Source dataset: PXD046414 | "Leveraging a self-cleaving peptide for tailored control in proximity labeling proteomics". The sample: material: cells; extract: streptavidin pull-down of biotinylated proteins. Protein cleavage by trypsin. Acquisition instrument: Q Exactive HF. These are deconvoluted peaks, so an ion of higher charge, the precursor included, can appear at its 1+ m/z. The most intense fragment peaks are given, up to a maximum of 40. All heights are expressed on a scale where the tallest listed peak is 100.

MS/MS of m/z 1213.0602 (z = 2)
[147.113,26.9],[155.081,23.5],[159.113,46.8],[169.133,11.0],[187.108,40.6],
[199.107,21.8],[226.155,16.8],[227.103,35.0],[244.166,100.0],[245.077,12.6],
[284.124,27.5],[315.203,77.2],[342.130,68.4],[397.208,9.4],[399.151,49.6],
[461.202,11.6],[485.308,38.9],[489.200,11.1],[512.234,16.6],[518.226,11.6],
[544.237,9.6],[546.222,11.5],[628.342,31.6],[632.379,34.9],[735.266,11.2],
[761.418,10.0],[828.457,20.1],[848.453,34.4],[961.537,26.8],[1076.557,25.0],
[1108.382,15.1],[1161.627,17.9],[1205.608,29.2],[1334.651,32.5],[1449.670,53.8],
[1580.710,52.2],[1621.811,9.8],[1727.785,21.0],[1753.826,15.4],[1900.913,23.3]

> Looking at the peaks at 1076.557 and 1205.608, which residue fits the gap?
The observed gap, 129.051, agrees with the residue mass of glutamate (E), 129.043.

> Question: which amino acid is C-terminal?
Lysine, i.e. K.

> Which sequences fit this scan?
SVLGPEDFMDEEDLSEFGIAPK, 0.99

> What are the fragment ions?
244.166: y2 | 315.203: y3 | 342.130: int PED | 1449.670: y13 | 1580.710: y14 | 399.151: int GPED | 159.113: a2 | 187.108: b2 | 485.308: y5 | 227.103: int PE | 632.379: y6 | 848.453: y8 | 1334.651: y12 | 1205.608: y11 | 284.124: int GPE | 147.113: y1 | 961.537: y9 | 1076.557: y10 | 155.081: int GP | 199.107: int PE-CO | 1727.785: y15 | 226.155: y2-H2O | 245.077: int ED | 735.266: int PEDFMD | 489.200: int PEDF | 761.418: y7 | 397.208: int LGPE

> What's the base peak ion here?
Identity of m/z 244.166: y2 - the last 2 residues (PK), charge 1+.

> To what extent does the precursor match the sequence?
The calculated m/z comes out at 1213.0594, for an error of +0.6 ppm.